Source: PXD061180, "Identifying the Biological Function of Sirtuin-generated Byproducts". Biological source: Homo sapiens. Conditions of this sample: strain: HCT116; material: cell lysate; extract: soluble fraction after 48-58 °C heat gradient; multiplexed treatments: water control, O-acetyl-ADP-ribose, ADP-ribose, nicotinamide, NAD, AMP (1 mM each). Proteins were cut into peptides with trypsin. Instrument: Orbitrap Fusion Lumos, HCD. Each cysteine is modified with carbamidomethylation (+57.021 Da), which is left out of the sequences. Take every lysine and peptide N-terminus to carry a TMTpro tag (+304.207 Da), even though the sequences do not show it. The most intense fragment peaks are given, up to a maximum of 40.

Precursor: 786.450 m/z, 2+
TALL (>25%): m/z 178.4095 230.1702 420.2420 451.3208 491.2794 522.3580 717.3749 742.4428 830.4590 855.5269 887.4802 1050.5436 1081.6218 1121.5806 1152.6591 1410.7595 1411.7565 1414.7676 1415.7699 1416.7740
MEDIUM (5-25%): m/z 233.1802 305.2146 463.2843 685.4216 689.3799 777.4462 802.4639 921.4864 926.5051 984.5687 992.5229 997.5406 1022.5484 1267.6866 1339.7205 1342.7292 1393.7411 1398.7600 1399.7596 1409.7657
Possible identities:
  DAPELGYAK - almost certain
Calculated monoisotopic mass: 1570.8852 Da | Bonds covered: 8 of 8 | Organism: Homo sapiens | Measured neutral mass: 1570.885 Da | Order not fixed by the main ion series: none
Fragment annotation:
- 305.2146: intact tag
- 420.2420: b1
- 451.3208: y1
- 463.2843: a2
- 491.2794: b2
- 522.3580: y2
- 685.4216: y3
- 689.3799: a4
- 717.3749: b4
- 742.4428: y4
- 777.4462: parent-H2O²⁺
- 802.4639: a5
- 830.4590: b5
- 855.5269: y5
- 887.4802: b6
- 984.5687: y6
- 1022.5484: a7
- 1050.5436: b7
- 1081.6218: y7
- 1121.5806: b8
- 1152.6591: y8